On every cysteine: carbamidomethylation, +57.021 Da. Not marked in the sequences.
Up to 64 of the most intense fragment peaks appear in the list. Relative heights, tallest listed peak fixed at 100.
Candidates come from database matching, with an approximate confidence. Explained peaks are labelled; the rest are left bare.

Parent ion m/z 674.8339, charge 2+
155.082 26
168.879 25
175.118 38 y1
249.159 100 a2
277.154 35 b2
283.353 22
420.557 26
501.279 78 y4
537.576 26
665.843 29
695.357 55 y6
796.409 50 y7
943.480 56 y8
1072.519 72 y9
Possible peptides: {"YIEFTGHPTQR": "99%"}
Mods: none
Theoretical neutral mass: 1347.6571 Da
Matched intensity: 76%
Species: Aquifex aeolicus
Neutral mass: 1347.653 Da

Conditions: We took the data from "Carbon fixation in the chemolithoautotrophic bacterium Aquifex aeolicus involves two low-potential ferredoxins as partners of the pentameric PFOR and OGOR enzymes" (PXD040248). The sample was obtained from Aquifex aeolicus. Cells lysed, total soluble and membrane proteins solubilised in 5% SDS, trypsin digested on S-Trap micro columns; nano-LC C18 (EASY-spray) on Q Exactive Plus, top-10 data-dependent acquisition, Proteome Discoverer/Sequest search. Conditions of this sample: strain: VF5; material: cells; medium: SME mineral medium with thiosulfate under H2/CO2; time: late exponential phase; extract: total protein extract (5% SDS), S-Trap digestion. The proteins were cleaved with trypsin. Note that fragmentation was by HCD.